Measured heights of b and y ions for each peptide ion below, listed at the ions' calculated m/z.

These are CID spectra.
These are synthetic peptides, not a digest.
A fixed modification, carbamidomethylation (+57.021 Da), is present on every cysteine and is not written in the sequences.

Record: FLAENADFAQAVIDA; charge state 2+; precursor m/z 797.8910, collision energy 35
318.166 29 y3
417.234 9 y4
461.239 6 b4
488.271 14 y5
575.282 3 b5
616.330 20 y6
646.320 11 b6
687.367 31 y7
761.346 20 b7
834.436 9 y8
908.415 26 b8
949.463 9 y9
979.452 23 b9
1107.510 34 b10
1134.543 6 y11
1178.548 43 b11
1263.585 3 y12
1277.616 100 b12
1390.700 11 b13

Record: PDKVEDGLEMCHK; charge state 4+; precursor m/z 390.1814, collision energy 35
142.589 9 y2^2
147.113 17 y1
171.095 8 b3^2
213.087 8 b2
220.629 7 b4^2
222.605 7 y3^2
235.433 9 y5^3
273.128 2 y6^3
284.172 12 y2
285.150 7 b5^2
288.125 91 y4^2
292.135 6 y7^3
330.477 5 y8^3
341.182 14 b3
342.664 28 b6^2
352.646 8 y5^2
371.174 27 b7^2
373.492 25 y9^3
406.514 3 y10^3
409.188 7 y6^2
427.716 38 b8^2
437.699 36 y7^2
440.250 12 b4
444.202 62 y3
449.213 17 y11^3
471.204 30 b12^3
487.555 100 y12^3
492.238 47 b9^2
495.213 38 y8^2
557.758 12 b10^2
559.734 9 y9^2
569.293 14 b5
575.243 62 y4
609.268 20 y10^2
637.773 2 b11^2
684.320 7 b6
704.285 11 y5
706.303 2 b12^2
741.341 3 b7
854.425 6 b8

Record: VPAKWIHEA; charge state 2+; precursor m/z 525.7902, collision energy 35
197.128 4 b2
219.098 2 y2
268.166 3 b3
356.156 9 y3
392.211 2 y6^2
396.261 7 b4
416.745 13 b7^2
427.730 6 y7^2
469.241 7 y4
476.256 100 y8^2
481.266 49 b8^2
582.340 2 b5
655.320 9 y5
695.424 10 b6
783.415 4 y6
832.483 12 b7
854.452 10 y7
951.505 4 y8